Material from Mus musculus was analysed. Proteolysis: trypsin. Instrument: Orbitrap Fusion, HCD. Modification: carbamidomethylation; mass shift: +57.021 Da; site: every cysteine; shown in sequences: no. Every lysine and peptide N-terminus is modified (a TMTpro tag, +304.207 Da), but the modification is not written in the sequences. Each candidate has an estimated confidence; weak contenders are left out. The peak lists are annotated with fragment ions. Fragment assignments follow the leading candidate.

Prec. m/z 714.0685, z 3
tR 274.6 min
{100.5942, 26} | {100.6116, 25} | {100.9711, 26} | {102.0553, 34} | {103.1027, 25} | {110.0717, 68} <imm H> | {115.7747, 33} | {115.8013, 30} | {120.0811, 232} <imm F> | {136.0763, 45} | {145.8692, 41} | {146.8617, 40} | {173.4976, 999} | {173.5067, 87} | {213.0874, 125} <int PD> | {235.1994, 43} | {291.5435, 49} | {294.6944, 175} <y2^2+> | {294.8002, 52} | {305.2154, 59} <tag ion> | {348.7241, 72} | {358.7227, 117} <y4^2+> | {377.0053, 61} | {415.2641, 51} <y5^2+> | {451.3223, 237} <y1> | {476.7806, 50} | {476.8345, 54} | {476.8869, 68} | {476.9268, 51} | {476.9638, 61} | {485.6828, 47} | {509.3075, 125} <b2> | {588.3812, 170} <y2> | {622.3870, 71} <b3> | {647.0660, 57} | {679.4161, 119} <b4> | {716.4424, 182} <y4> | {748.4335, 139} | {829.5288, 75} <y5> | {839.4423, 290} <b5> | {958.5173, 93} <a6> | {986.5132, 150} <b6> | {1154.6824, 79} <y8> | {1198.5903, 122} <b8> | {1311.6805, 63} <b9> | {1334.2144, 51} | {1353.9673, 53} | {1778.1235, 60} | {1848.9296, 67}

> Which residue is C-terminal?
K, lysine.

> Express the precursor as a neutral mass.
The neutral mass is 2139.184 Da, from (m/z − 1.00728) × 3.

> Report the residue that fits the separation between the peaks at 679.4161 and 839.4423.
Measured gap 160.0262 versus residue mass 160.0306: a match to cysteine (C) with carbamidomethylation.

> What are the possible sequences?
GFLGCFPDIIGAHK
Posterior probability: 0.99

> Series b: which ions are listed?
b2, b3, b4, b5, b6, b8 and b9.